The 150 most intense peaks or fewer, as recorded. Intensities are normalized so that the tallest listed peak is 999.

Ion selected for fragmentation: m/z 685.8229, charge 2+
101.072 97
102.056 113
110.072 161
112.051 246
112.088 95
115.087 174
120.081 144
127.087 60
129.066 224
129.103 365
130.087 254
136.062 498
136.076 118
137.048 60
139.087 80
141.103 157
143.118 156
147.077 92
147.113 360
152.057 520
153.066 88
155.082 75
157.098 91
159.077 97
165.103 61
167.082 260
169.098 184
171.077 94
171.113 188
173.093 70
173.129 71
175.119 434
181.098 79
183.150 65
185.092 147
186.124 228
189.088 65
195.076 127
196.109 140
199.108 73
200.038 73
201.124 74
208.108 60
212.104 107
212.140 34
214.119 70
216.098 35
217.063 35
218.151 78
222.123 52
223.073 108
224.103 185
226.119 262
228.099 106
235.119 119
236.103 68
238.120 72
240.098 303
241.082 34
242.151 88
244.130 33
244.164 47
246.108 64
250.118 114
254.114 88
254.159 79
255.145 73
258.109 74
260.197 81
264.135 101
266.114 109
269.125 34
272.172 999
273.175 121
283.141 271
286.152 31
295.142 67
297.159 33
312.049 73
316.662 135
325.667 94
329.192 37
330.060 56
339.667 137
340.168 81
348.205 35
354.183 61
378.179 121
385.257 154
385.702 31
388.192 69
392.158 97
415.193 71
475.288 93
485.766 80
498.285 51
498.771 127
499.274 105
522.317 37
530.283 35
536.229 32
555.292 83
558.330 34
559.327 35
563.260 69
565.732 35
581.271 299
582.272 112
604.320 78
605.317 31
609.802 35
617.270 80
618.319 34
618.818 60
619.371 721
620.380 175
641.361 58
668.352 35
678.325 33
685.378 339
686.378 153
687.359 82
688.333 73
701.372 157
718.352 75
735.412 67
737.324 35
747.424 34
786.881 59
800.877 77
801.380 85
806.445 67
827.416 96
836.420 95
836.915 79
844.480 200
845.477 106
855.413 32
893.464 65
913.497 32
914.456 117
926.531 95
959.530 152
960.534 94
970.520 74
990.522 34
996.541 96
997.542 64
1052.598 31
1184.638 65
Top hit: NVS[Phospho]PSALM[Oxidation]GGTIK, probability 90%
Mods: phosphorylation on S3 and oxidation on M8
Calculated monoisotopic mass: 1369.6313 Da
Explained intensity: 12%
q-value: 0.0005
Observed mass: 1369.631 Da
Order not fixed by the main ion series: N1-V2, P4-S5, L7-M8, G9-T11
Labelled peaks: y1-H2O = 129.103 | y1-NH3 = 130.087 | y1 = 147.113 | a2 = 186.124 | b2-H2O = 196.109 | b2 = 214.119 | y2 = 260.197 | b3-H3PO4 = 283.141 | y5 = 475.288 | y11-H3PO4 2+ = 530.283 | y7 = 735.412 | y8 = 806.445 | y10-CH4SO = 926.531 | y10 = 990.522

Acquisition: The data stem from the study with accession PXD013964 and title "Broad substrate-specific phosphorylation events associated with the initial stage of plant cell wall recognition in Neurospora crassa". The origin of the sample is Neurospora crassa. Conditions of this sample: strain: FGSC 2489; genotype: wild type; medium: Vogel's salts, pre-grown on 2% sucrose; treatment: cellobiose; dose: 0.5%; time: 2 minute; extract: IMAC phosphopeptide enrichment. Proteins were digested with trypsin. Measured on Q Exactive.